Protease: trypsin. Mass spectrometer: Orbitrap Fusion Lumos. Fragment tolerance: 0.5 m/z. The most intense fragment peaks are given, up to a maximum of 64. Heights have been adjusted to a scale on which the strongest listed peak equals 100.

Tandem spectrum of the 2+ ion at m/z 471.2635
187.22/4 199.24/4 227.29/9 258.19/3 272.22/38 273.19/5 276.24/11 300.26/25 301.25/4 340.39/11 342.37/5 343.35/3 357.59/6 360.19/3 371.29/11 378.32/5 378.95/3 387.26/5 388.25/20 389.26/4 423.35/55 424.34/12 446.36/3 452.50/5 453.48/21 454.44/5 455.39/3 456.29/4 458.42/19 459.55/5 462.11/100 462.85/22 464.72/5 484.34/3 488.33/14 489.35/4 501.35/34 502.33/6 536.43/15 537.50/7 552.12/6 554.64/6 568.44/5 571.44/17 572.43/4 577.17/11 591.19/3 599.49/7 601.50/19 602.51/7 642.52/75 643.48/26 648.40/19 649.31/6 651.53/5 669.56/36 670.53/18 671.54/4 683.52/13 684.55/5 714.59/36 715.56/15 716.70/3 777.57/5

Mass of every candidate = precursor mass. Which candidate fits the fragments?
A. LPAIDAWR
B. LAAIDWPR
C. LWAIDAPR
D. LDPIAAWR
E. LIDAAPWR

Pick C, LWAIDAPR. Series b and y, matched ions: 0 for A, 6 for B, 10 for C, 1 for D and 6 for E.

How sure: high, 98%
Peak annotations: 272.22 y2 or a2 | 300.26 b2 | 371.29 b3 | 458.42 y4 | 459.55 y4 M+1 | 462.11 prec-18^2+ | 484.34 b4 | 571.44 y5 | 572.43 y5 M+1 | 599.49 b5 | 642.52 y6 | 643.48 y6 M+1